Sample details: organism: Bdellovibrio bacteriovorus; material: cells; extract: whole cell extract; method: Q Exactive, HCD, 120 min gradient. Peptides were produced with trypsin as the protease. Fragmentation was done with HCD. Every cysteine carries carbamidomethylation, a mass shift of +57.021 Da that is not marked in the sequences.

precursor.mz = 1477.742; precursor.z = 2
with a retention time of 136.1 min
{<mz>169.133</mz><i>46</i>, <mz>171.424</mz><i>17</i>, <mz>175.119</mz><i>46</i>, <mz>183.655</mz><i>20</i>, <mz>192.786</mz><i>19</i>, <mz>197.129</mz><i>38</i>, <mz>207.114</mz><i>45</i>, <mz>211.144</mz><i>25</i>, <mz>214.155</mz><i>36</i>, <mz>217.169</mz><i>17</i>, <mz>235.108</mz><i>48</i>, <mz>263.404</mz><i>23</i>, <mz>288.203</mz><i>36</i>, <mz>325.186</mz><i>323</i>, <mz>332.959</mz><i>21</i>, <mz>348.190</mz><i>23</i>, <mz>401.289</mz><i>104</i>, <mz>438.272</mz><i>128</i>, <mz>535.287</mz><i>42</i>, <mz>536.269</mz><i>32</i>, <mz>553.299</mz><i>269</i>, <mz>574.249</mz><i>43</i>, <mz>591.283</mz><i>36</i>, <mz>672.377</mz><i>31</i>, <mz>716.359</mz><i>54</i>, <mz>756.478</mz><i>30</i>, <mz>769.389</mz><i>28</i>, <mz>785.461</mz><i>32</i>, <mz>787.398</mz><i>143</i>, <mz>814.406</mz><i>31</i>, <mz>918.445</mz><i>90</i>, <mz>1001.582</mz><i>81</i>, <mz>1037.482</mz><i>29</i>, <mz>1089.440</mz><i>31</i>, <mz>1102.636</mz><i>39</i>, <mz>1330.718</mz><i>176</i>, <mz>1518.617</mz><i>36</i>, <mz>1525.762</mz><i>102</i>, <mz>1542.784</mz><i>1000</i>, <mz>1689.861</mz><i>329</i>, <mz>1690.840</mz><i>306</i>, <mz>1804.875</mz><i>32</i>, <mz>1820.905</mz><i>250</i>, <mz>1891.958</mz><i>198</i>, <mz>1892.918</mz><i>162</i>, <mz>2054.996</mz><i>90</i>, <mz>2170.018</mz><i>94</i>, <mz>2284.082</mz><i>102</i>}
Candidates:
#1 SFIPVQLDYAMFPDNNTSSANQIILR (likely)
#2 SFIPVQLDYAMFPDNNTSSANQIIIR (long shot)
Peaks accounted for under the best match: {"175.119": "y1", "288.203": "y2", "401.289": "y3", "756.478": "y6", "1001.582": "y9", "1102.636": "y10", "1330.718": "y12", "1542.784": "y14", "1689.861": "y15", "1820.905": "y16", "1891.958": "y17", "2054.996": "y18", "2170.018": "y19", "235.108": "b2", "348.190": "b3", "672.377": "b6", "785.461": "b7", "1525.762": "y14-NH3", "207.114": "a2", "169.133": "internal PV-CO", "197.129": "internal PV", "211.144": "internal IP", "325.186": "internal PVQ", "438.272": "internal IPVQ", "553.299": "internal PVQLD", "716.359": "internal PVQLDY"}